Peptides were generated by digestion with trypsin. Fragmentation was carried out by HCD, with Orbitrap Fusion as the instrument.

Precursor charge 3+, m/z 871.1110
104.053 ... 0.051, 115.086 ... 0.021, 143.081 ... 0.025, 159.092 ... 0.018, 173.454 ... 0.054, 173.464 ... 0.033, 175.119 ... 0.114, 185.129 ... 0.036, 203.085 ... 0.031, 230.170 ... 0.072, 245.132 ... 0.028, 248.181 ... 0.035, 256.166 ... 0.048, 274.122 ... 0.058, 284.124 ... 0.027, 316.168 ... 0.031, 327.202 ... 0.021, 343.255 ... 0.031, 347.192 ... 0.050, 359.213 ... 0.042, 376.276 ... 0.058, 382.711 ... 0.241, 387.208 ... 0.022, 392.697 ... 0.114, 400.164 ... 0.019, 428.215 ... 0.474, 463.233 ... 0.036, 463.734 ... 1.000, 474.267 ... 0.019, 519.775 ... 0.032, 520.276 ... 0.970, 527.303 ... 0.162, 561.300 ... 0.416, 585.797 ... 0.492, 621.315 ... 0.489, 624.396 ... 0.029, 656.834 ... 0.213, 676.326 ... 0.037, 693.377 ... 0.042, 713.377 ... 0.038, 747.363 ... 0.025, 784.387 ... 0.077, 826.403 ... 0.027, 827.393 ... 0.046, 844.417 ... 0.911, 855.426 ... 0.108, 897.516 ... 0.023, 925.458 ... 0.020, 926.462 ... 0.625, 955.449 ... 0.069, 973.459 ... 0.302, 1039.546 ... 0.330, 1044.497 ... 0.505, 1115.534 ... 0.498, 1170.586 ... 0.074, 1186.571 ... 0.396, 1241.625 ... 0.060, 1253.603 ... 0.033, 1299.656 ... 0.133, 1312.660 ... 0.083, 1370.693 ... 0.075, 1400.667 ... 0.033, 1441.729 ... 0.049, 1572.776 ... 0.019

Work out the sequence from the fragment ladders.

A precursor at m/z 871.1110 with charge 3+ means a neutral mass of 2610.311 Da.

The y series goes from the C-terminus, and its starting value is water plus a proton (19.018):
y1 175.119: +156.101 = R
y(n) 474.267: +299.148 = possibly L/I + W (order not shown)
y(n) 561.300: +87.033 = S
y(n) 676.326: +115.026 = D
y(n) 747.363: +71.037 = A
y(n) 844.417: +97.054 = P
y(n) 973.459: +129.042 = E
y(n) 1044.497: +71.038 = A
y(n) 1115.534: +71.037 = A
y(n) 1186.571: +71.037 = A
y(n) 1299.656: +113.085 = L/I
y(n) 1370.693: +71.037 = A
y(n) 1441.729: +71.036 = A
y(n) 1572.776: +131.047 = M
Taking the last y ion from MH+ leaves 1038.54 = an open gap

b ladder, read from the N-terminal end, beginning with a proton (1.007):
b1 359.213: +358.206 = E with the terminal +229.16
b3 527.303: +168.090 = possibly A + P (order not shown)
b5 784.387: +257.084 = possibly C(+57.02) + P, or E + Q (order not shown)
b6 855.426: +71.039 = A
b7 926.462: +71.036 = A
b8 1039.546: +113.084 = L/I
b9 1170.586: +131.040 = M
b10 1241.625: +71.039 = A
b11 1312.660: +71.035 = A

These steps get as far as (tmt)-E{168.090}{257.084}AALMAALAAAEPADS{299.148}R, leaving the gaps open. Each L may be isoleucine.

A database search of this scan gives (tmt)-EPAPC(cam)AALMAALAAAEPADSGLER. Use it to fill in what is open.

The gap of 168.090 is PA, calculated 168.090.
The gap of 257.084 is PC(cam), calculated 257.083.
The gap of 299.148 is GLE, calculated 299.148.
The whole peptide comes to 2610.298 Da, against 2610.311 measured.

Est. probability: 99%
What each peak is: 844.417 (y8), 926.462 (b7), 1044.497 (y10), 1115.534 (y11), 561.300 (y5), 1186.571 (y12), 1039.546 (b8), 973.459 (y9), 527.303 (b3), 1299.656 (y13), 175.119 (y1), 855.426 (b6), 1312.660 (b11), 784.387 (b5), 1370.693 (y14), 1170.586 (b9), 230.170 (whole tag), 955.449 (y9-H2O), 1241.625 (b10), 274.122 (int(MAA)), 104.053 (M immonium), 1441.729 (y15), 256.166 (int(AAL)), 827.393 (y8-NH3), 359.213 (b1), 676.326 (y6), 185.129 (int(AL)), 316.168 (int(ALM)), 203.085 (int(MA)), 245.132 (int(LM)), 284.124 (int(PAD)), 826.403 (y8-H2O), 143.081 (int(AA)), 747.363 (y7), 387.208 (int(AALM)), 115.086 (int(AA-CO)), 327.202 (int(AALA)), 474.267 (y4), 400.164 (int(APC(cam)A)), 1572.776 (y16)